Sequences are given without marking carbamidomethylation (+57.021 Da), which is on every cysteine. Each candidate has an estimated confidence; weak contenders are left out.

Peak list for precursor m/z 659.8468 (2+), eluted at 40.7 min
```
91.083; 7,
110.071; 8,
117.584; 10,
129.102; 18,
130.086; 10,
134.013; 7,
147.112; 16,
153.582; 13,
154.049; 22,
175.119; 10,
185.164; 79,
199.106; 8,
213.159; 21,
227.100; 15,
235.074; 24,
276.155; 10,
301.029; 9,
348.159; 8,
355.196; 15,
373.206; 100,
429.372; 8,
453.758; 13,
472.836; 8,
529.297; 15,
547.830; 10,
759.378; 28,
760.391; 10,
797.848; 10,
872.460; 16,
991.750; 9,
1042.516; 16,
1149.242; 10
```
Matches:
- LVSM[Oxidation]ITEGVPEK	99%
Mods: oxidation on M4
Calculated mass: 1317.6850 Da
Precursor error: -4.5 ppm
Bond coverage: 7 of 11
Protein's organism: Nitrospira moscoviensis
Neutral mass: 1317.679 Da
Fragment ions:
* 129.10 = y1-H2O
* 130.09 = y1-NH3
* 147.11 = y1
* 185.16 = a2
* 199.11 = int. PE-CO
* 213.16 = b2
* 227.10 = int. PE
* 235.07 = int. SM[Oxidation]
* 276.16 = y2
* 348.16 = int. SM[Oxidation]I
* 355.20 = y3-H2O
* 373.21 = y3
* 529.30 = y5
* 759.38 = y7
* 872.46 = y8

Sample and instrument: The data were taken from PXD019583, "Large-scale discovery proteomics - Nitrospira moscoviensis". Sample: Nitrospira moscoviensis. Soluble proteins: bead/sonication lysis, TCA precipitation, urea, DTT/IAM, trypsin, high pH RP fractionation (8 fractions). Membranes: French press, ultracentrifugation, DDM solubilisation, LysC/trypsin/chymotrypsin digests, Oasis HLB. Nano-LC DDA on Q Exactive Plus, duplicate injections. Experimental condition: run type: fraction series; strain: M-1; genome: NZ_CP011801.1; material: cells; medium: NOB mineral salts medium with nitrite; setting: membrane bioreactor, steady state; extract: soluble protein fraction, high pH reversed-phase fractionated; fraction: high pH fraction 5. Protease: trypsin.